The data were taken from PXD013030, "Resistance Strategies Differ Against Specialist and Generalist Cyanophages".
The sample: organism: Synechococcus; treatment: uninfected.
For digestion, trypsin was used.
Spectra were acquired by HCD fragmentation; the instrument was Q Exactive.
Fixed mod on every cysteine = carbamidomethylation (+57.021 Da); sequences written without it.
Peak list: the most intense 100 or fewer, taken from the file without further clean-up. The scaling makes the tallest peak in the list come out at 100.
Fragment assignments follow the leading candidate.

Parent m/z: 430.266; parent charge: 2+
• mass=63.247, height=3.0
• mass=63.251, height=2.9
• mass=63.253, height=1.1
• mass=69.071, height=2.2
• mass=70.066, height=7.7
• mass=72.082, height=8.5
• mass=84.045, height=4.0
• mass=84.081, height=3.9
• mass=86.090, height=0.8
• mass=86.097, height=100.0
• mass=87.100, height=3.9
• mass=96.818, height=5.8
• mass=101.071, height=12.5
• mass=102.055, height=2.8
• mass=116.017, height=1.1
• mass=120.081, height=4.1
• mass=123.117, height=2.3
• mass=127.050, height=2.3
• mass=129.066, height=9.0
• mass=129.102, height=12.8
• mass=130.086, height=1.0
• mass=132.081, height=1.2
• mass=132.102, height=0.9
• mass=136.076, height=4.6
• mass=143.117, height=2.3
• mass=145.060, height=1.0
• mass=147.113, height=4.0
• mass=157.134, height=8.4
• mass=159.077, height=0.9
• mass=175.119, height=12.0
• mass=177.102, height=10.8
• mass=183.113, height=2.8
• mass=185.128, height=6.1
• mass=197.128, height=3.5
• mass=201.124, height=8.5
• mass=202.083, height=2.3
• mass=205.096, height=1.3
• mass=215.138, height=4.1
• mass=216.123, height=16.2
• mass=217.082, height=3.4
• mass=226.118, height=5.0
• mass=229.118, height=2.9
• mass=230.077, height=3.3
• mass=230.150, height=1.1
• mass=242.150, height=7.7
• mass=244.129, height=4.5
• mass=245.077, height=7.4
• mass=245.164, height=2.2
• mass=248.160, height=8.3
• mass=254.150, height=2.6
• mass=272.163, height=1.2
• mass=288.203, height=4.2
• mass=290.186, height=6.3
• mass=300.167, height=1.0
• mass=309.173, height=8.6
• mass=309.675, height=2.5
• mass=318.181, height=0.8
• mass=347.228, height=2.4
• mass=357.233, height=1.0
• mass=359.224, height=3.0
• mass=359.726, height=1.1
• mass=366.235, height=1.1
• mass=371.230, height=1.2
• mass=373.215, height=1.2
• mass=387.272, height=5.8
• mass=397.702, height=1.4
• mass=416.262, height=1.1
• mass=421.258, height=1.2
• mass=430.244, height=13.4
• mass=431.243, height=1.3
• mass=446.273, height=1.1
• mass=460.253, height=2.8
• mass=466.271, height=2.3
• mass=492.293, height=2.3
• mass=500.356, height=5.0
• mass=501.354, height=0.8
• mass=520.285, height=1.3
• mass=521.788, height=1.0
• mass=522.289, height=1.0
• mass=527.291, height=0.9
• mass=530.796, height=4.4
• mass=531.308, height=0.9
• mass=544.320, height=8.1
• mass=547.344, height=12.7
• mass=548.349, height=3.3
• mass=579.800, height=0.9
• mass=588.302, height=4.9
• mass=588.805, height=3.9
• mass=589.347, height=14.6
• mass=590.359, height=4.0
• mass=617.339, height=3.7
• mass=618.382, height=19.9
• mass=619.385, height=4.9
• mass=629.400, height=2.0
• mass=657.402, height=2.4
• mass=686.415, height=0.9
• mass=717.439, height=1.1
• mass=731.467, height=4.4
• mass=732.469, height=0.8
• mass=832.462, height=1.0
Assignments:
- immonium V, 72.082
- immonium K-NH3, 84.081
- immonium L/I, 86.097
- immonium L/I 13C, 87.100
- a2, 101.071
- b2, 129.066
- y1-H2O, 129.102
- y1-NH3, 130.086
- y1, 147.113
- internal AL-CO, 157.134
- internal AS, 159.077
- internal SL-H2O, 183.113
- internal AL, 185.128
- internal SL, 201.124
- y2-H2O, 230.150
- b3, 242.150
- y2, 248.160
- internal LAS-H2O, 254.150
- internal LAS, 272.163
- y3, 347.228
- y7-H2O^2, 357.233
- y7^2, 366.235
- internal ASLV, 371.230
- p-H2O^2, 421.258
- y5, 547.344
- y5 13C, 548.349
- y6, 618.382
- y6 13C, 619.385
- y7, 731.467
- y7 13C, 732.469
What it could be:
* GALASLVTK (confidence 0.99)
Mods: none
Theoretical neutral mass: 858.5175 Da
Intensity explained: 50%
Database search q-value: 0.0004
Probably co-isolated: IDEVDKPGFIR [z=3] - y1 175.119, b2 229.118, y2 288.203, y4 492.293, y5 589.347, y6 717.439, y7 832.462